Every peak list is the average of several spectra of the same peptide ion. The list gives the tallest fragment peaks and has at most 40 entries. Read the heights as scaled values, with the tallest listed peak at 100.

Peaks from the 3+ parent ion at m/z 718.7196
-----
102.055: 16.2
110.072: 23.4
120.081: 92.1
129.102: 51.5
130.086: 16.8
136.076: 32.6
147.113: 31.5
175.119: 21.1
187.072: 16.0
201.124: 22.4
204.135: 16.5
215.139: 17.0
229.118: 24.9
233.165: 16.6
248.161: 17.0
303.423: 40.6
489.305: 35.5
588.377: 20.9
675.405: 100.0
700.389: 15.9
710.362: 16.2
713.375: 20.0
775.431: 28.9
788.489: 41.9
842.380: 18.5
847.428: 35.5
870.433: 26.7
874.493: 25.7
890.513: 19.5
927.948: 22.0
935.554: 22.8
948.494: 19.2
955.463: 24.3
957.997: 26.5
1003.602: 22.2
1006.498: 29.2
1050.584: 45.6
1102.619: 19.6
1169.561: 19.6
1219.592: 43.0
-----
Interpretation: TLREFAETGVDFISVGALTK
ID confidence: high
Molecular formula: C97H156N24O31
Cleavages seen: 11 of 19
Order not shown by the fragments: T1-L2, R3-E7, G9-V10, G16-L18
Peak labels:
-----
102.055: 16.2 (imm(E))
110.072: 23.4 (?)
120.081: 92.1 (imm(F))
129.102: 51.5 (y1-H2O)
130.086: 16.8 (y1-NH3)
136.076: 32.6 (?)
147.113: 31.5 (y1)
175.119: 21.1 (?)
187.072: 16.0 (?)
201.124: 22.4 (internal IS)
204.135: 16.5 (?)
215.139: 17.0 (b2)
229.118: 24.9 (?)
233.165: 16.6 (?)
248.161: 17.0 (y2)
303.423: 40.6 (?)
489.305: 35.5 (y5)
588.377: 20.9 (y6)
675.405: 100.0 (y7)
700.389: 15.9 (b6-H2O)
710.362: 16.2 (y14-NH3²⁺)
713.375: 20.0 (?)
775.431: 28.9 (?)
788.489: 41.9 (y8)
842.380: 18.5 (?)
847.428: 35.5 (b7)
870.433: 26.7 (?)
874.493: 25.7 (?)
890.513: 19.5 (?)
927.948: 22.0 (?)
935.554: 22.8 (y9)
948.494: 19.2 (b8)
955.463: 24.3 (?)
957.997: 26.5 (?)
1003.602: 22.2 (?)
1006.498: 29.2 (?)
1050.584: 45.6 (y10)
1102.619: 19.6 (?)
1169.561: 19.6 (?)
1219.592: 43.0 (b11)
-----

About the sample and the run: The sample is from Escherichia coli. Fragmentation was carried out by HCD.